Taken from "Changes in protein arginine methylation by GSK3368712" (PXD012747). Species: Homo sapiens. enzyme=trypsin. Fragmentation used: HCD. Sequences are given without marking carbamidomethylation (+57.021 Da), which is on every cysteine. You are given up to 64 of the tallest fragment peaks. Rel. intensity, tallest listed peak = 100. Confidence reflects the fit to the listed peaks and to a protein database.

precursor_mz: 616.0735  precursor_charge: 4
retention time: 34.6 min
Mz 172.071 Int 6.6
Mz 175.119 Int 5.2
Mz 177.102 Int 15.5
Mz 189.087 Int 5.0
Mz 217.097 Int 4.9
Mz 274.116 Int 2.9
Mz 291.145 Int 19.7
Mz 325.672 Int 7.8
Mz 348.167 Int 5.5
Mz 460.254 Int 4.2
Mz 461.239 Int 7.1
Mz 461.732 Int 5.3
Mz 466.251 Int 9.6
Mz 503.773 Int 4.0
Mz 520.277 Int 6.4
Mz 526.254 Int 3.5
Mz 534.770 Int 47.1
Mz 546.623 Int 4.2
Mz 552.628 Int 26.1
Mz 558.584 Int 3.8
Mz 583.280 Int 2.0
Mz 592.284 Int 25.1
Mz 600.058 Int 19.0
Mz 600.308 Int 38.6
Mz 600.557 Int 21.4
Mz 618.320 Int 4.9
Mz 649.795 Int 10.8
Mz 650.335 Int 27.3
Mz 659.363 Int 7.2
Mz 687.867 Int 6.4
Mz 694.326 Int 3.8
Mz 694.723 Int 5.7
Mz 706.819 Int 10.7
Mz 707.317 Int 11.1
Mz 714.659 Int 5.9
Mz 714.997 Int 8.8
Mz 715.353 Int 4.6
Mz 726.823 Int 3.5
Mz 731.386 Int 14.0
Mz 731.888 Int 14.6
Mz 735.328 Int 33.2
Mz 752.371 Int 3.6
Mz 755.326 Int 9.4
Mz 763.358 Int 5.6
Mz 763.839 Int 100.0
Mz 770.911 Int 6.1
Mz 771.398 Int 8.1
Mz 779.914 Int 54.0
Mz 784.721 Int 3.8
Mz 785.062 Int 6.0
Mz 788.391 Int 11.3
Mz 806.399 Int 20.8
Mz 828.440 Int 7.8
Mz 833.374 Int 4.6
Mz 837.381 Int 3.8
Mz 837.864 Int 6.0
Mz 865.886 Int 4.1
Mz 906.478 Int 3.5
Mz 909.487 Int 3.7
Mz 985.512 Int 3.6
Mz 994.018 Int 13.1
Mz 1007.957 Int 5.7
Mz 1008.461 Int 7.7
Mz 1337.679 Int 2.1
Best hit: STSAKPFSPPSGPGR[+14.0157]FPVPSPGHR
Reliability: highly likely, 90%
Could also be: none
Modified residues: methylation on R15; Molecular formula: C111H169N33O31; Calculated monoisotopic mass: 2460.2662 Da; Precursor error: -0.5 ppm; Source protein: WAS/WASL-interacting protein family member 1 (WIPF1, O43516); Protein positions: 135-158; Stretches of unproven order: S1-T2, S3-K5, P6-S8, P13-V18, P19-S20, P21-H23
Fragment ions: y15^2+ 779.91, y6 650.34, y16^3+ 552.63, b8 806.40, y14^2+ M+1 731.89, y14^2+ 731.39, y19^2+ 994.02, b8-H2O 788.39, y4 466.25, y15-NH3^2+ 771.40, y16^2+ 828.44, y6^2+ 325.67, y12^2+ 659.36, y15^3+ 520.28, y13^2+ 687.87, y15-H2O^2+ 770.91, y1 175.12, b2 189.09, int KPFS 460.25, y19-NH3^2+ 985.51, b18^2+ 906.48